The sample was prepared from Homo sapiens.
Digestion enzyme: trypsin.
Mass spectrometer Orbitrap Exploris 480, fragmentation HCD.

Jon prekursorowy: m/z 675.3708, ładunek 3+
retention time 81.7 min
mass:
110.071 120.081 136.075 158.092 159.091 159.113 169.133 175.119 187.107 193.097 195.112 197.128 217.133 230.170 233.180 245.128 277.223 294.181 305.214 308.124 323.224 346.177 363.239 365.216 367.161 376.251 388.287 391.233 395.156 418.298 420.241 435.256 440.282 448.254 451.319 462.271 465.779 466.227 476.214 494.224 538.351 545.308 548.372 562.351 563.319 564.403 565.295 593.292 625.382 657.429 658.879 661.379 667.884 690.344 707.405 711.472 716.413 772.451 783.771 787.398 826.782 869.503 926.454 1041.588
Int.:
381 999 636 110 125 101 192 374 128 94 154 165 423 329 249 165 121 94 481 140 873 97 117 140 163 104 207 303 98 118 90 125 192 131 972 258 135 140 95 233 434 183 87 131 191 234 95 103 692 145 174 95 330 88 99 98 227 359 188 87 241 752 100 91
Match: VSSGYVPPPVATPFSSK[+304.2071] - 0.99
Formula: C88[13C]7H147N19[15N]2O27
Error: -2.2 ppm
Cleavages seen: 11 of 16
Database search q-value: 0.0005
Protein's organism: Homo sapiens
Neutral mass: 2023.091 Da
Peak labels: 120.081 is F immonium | 136.075 is Y immonium | 159.113 is a2 | 169.133 is int. VP-CO | 187.107 is b2 | 195.112 is int. PP | 197.128 is int. VP | 217.133 is int. PF-CO | 245.128 is int. PF | 294.181 is int. VPP | 305.214 is cleaved tag | 308.124 is int. SGY | 346.177 is int. TPF | 365.216 is int. PPVA | 391.233 is int. VPPP | 395.156 is int. SSGY | 435.256 is y5++ | 451.319 is y1 | 462.271 is int. PPPVA | 466.227 is a5 | 476.214 is b5-H2O | 494.224 is b5 | 538.351 is y2 | 563.319 is int. PPPVAT | 565.295 is a6 | 593.292 is b6 | 625.382 is y3 | 658.879 is y10-H2O++ | 667.884 is y10++ | 690.344 is b7 | 707.405 is y11-H2O++ | 716.413 is y11++ | 772.451 is y4 | 787.398 is b8 | 869.503 is y5 | 1041.588 is y7